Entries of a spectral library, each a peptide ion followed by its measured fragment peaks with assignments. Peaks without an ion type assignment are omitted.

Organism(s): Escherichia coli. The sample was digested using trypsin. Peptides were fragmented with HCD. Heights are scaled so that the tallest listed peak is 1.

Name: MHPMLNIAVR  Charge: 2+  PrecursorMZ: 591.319
913.5291 (1.00) [y8]
896.5020 (0.02) [y8-NH3]
816.4764 (0.05) [y7]
685.4377 (0.05) [y6]
572.3510 (0.03) [y5]
525.7970 (0.02) [y9++]
457.2678 (0.04) [y8++]
269.1065 (0.47) [b2]
241.1113 (0.11) [a2]
175.1190 (0.13) [y1]
Certainty: almost certain

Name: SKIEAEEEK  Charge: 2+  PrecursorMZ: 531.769
847.4059 (1.00) [y7]
734.3173 (0.59) [y6]
716.3025 (0.10) [y6-H2O]
605.2800 (0.29) [y5]
523.2528 (0.27) [prec-NH3++]
522.7646 (0.14) [prec-H2O++]
488.2532 (0.12) [y8++]
329.2188 (0.16) [b3]
276.1563 (0.14) [y2]
258.1463 (0.11) [y2-H2O]
216.1337 (0.44) [b2]
198.1245 (0.11) [b2-H2O]
Certainty: almost certain

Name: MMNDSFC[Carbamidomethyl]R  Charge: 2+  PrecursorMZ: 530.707
929.3601 (0.35) [y7]
798.3197 (1.00) [y6]
781.2947 (0.15) [y6-NH3]
780.3096 (0.05) [y6-H2O]
684.2756 (0.27) [y5]
569.2504 (0.37) [y4]
335.1508 (0.05) [y2]
318.1222 (0.04) [y2-NH3]
263.0889 (0.09) [b2]
246.0896 (0.06) [int(MN)]
235.0931 (0.37) [a2]
175.1190 (0.29) [y1]
158.0928 (0.04) [y1-NH3]
Certainty: almost certain

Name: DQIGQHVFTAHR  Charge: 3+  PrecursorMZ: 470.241
867.4593 (0.20) [y7]
730.4036 (0.60) [y6]
631.3321 (1.00) [y5]
583.3203 (0.48) [y10++]
526.7706 (0.57) [y9++]
484.2667 (0.33) [y4]
434.2340 (0.48) [y7++]
357.1813 (0.41) [b3]
244.0927 (0.71) [b2]
175.1193 (0.72) [y1]
Certainty: almost certain

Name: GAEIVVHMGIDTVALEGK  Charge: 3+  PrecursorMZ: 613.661
1270.6438 (0.24) [y12]
1133.5853 (0.51) [y11]
1115.5708 (0.14) [y11-H2O]
1002.5428 (0.68) [y10]
894.4474 (0.19) [b9]
855.9647 (0.16) [y16++]
832.4399 (0.49) [y8]
791.4382 (0.28) [y15++]
734.8963 (0.33) [y14++]
717.4159 (0.29) [y7]
685.3603 (0.32) [y13++]
635.8278 (0.95) [y12++]
616.3697 (0.29) [y6]
517.2958 (1.00) [y5]
371.1902 (0.17) [b4]
336.2023 (0.27) [int(VVH)]
333.1761 (0.33) [y3]
315.1680 (0.23) [y3-H2O]
258.1088 (0.61) [b3]
204.1340 (0.52) [y2]
Certainty: almost certain

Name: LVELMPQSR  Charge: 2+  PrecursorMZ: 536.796
959.4935 (0.12) [y8]
860.4297 (1.00) [y7]
842.4186 (0.09) [y7-H2O]
731.3875 (0.43) [y6]
618.3043 (0.38) [y5]
487.2621 (0.75) [y4]
470.2351 (0.10) [y4-NH3]
342.2034 (0.20) [b3]
213.1596 (0.36) [b2]
185.1648 (0.85) [a2]
175.1193 (0.29) [y1]
Certainty: almost certain